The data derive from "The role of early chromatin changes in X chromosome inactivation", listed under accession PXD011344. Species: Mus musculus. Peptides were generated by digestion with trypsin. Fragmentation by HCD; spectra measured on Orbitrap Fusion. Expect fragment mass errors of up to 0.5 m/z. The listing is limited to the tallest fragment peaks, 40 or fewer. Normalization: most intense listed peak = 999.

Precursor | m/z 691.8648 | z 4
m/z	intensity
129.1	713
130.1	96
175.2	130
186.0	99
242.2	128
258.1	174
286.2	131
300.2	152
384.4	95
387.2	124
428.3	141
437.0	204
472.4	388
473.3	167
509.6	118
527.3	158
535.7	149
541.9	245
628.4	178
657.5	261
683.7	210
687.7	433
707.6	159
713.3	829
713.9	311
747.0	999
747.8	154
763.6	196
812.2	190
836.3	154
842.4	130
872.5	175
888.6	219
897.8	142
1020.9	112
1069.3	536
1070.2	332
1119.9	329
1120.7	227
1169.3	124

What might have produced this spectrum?
KLWVTPSSENPHGATSTVSQGKPSLR
Chance of being right: 99%

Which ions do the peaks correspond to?
y1 (175.2), y4 (472.4), y6 (657.5), y8 (872.5), y8(2+) (437.0), y15(2+) (763.6), y15(3+) (509.6), y16(2+) (812.2), y16(3+) (541.9), y20(2+) (1020.9), y21(2+) (1069.3), y21(3+) (713.3), y22(2+) (1119.9), y22(3+) (747.0), y23(2+) (1169.3), b2 (242.2), b3 (428.3), b4 (527.3), b5 (628.4), b17(2+) (897.8), b17-H2O(2+) (888.6), parent-H2O(4+) (687.7), y4 isotope (473.3)

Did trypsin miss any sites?
The count is 1, after K1.

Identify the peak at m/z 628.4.
m/z 628.4 corresponds to b5, i.e. the first 5 residues (KLWVT), charge 1+.

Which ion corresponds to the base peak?
For m/z 747.0, the assignment is y22(3+): the last 22 residues (TPSSENPHGATSTVSQGKPSLR), charge 3+.

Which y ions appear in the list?
y1, y4, y6, y8, y15, y16, y20, y21, y22 and y23.